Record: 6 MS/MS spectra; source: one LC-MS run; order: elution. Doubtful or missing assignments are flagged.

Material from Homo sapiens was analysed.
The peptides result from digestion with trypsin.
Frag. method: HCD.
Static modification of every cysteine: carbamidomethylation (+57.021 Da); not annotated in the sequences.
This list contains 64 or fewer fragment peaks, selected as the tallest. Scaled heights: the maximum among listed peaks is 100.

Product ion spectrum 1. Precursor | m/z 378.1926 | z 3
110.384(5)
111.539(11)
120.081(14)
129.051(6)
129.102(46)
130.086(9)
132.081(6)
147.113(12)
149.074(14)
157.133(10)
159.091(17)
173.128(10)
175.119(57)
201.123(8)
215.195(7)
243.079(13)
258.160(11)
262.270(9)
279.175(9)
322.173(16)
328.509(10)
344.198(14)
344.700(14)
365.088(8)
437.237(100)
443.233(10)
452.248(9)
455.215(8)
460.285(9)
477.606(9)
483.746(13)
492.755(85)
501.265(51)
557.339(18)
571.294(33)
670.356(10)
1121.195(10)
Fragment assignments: 437.237 (y6²⁺) | 492.755 (y7-NH3²⁺) | 175.119 (y1) | 501.265 (y7²⁺) | 571.294 (y4-NH3) | 159.091 (immonium W) | 344.198 (y5²⁺) | 243.079 (b2-NH3) | 443.233 (y3-NH3) | 670.356 (y5-NH3)
Suggested sequence: MQWVQRQ[Deamidated]R
ID confidence: 90%
Lower-ranked matches: MQWVQ[Deamidated]RQR (confidence 10%)
Localization is not certain.
Chemical formula: C48H77N17O13S
Theoretical neutral mass: 1131.5607 Da
Observed mass: 1131.556 Da

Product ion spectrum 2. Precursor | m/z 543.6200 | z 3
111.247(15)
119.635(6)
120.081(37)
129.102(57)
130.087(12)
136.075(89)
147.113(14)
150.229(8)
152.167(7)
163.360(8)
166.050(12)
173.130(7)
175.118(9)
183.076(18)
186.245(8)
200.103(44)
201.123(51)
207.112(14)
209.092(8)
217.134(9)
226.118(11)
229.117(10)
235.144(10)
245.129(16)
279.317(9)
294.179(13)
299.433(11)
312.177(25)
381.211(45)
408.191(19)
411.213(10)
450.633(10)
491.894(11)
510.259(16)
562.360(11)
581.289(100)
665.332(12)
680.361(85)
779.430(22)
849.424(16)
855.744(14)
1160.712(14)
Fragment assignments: 581.289 (y5) | 136.075 (immonium Y) | 680.361 (y6) | 129.102 (y1-H2O) | 381.211 (y3) | 200.103 (b2) | 120.081 (immonium F) | 779.430 (y7) | 408.191 (int(PFY)) | 183.076 (b2-NH3) | 510.259 (y4) | 849.424 (b7) | 245.129 (int(PF)) | 147.113 (y1) | 294.179 (y2) | 130.087 (y1-NH3) | 217.134 (int(PF-CO))
Suggested sequence: AQNKPFYVVAESFK isolated at M+1
ID confidence: 90%
Chemical formula: C77H114N18O21
Theoretical neutral mass: 1626.8406 Da
Observed mass: 1627.838 Da (M+1 peak)

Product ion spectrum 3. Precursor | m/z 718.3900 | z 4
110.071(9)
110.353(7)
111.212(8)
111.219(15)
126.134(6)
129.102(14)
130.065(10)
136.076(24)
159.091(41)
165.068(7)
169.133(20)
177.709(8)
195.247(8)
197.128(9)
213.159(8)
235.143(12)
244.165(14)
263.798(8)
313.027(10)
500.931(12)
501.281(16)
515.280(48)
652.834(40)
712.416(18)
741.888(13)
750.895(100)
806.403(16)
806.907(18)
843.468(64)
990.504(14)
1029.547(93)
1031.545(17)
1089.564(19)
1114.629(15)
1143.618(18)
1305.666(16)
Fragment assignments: 750.895 (y15²⁺) | 1029.547 (b8) | 843.468 (b7) | 515.280 (b8²⁺) | 159.091 (immonium W) | 652.834 (y13²⁺) | 136.076 (immonium Y) | 169.133 (int(PV-CO)) | 1089.564 (y10) | 712.416 (y7) | 806.907 (y16-NH3²⁺+i) | 806.403 (y16-NH3²⁺) | 244.165 (y2) | 129.102 (y1-H2O) | 990.504 (y9) | 741.888 (y15-H2O²⁺) | 500.931 (y15³⁺) | 197.128 (int(PV)) | 213.159 (int(IV))
Suggested sequence: LIRPEYAWIVQPVSGAVYDRPGASPK isolated at M+1
ID confidence: 90%
Chemical formula: C133H205N35O36
Theoretical neutral mass: 2868.5286 Da
Observed mass: 2869.531 Da (M+1 peak)

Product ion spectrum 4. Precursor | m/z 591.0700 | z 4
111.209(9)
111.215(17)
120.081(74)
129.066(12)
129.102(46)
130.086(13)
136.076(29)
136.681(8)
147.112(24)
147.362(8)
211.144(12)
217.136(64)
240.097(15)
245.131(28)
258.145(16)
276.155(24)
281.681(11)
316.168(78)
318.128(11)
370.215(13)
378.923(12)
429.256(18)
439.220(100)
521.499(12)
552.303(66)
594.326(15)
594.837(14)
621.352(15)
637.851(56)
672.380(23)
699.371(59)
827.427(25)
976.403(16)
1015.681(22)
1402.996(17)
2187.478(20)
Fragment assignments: 439.220 (y3) | 316.168 (b3) | 120.081 (immonium F) | 552.303 (y4) | 217.136 (a2) | 699.371 (y5) | 637.851 (b12-H2O²⁺) | 129.102 (y1-H2O) | 136.076 (immonium Y) | 245.131 (b2) | 827.427 (y6) | 147.112 (y1) | 276.155 (y2) | 672.380 (b6) | 429.256 (b4) | 258.145 (y2-H2O) | 594.326 (b11-H2O²⁺) | 594.837 (b11-NH3²⁺) | 130.086 (y1-NH3)
Suggested sequence: MLALKDPVHTVSLQQFIYEK isolated at M+1
ID confidence: 80%
Lower-ranked matches: MLALKDPVHTVSLQ[Deamidated]QFIYEK (confidence 10%)
The 1 Da shift has two readings: isotope or deamidation.
Observed mass: 2360.251 Da (M+1 peak)

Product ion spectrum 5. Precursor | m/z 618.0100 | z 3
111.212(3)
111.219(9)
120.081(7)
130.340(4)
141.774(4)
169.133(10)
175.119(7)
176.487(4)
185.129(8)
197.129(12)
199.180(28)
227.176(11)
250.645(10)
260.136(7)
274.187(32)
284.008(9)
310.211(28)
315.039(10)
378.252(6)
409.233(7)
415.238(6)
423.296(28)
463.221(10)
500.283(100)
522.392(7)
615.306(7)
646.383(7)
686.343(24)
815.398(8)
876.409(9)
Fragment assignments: 500.283 (y4) | 274.187 (y2) | 199.180 (a2) | 423.296 (b4) | 310.211 (int(LPV)) | 686.343 (y6) | 197.129 (int(PV)) | 227.176 (b2) | 169.133 (int(PV-CO)) | 250.645 (y4²⁺) | 463.221 (y8-H2O²⁺) | 615.306 (y5) | 175.119 (y1)
Suggested sequence: LLPVLLSTAQEADPEVR isolated at M+1
ID confidence: 90%
Chemical formula: C82H139N21O27
Theoretical neutral mass: 1850.0149 Da
Observed mass: 1851.008 Da (M+1 peak)

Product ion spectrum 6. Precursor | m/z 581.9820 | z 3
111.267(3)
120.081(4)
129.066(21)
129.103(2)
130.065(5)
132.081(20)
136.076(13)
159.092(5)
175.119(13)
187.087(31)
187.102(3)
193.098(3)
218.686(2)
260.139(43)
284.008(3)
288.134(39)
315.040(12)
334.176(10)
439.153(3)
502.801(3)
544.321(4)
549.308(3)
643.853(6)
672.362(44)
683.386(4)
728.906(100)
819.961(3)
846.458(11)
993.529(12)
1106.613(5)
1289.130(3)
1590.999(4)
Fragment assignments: 728.906 (y11²⁺) | 672.362 (y10²⁺) | 260.139 (a2) | 288.134 (b2) | 136.076 (immonium Y) | 175.119 (y1) | 993.529 (y7-NH3) | 846.458 (y6-NH3) | 334.176 (int(LGY)) | 643.853 (y9²⁺) | 1106.613 (y8-NH3) | 159.092 (immonium W) | 544.321 (y4) | 120.081 (immonium F)
Suggested sequence: TWLGYLFYRQQLR
ID confidence: 90%
Chemical formula: C84H122N22O19
Theoretical neutral mass: 1742.9257 Da
Observed mass: 1742.924 Da